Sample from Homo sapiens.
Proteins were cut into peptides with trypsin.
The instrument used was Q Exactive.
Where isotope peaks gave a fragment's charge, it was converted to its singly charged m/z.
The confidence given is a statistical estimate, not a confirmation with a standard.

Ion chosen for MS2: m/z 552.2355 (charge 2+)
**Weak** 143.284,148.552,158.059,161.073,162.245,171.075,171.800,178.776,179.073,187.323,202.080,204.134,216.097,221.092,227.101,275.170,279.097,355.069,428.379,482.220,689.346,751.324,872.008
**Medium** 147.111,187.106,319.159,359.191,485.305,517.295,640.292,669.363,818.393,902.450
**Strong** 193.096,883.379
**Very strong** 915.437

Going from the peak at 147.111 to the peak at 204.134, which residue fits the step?
Peak-to-peak difference 57.023; matches glycine (G), residue mass 57.021.

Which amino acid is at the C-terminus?
Lysine, K.

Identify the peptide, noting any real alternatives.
{"GYDQSAYDGK": "99%"}

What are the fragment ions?
147.111: y1, 187.106: y2-NH3, 193.096: a2, 204.134: y2, 216.097: int QS, 221.092: b2, 279.097: int YD, 319.159: y3, 482.220: y4, 640.292: y6, 751.324: y7-NH3, 883.379: y8

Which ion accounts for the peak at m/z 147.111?
That's y1 at m/z 147.111, in other words the last residue (K), charge 1+.

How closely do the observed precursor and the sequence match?
From the calculated m/z, 552.2356, an error of -0.2 ppm follows.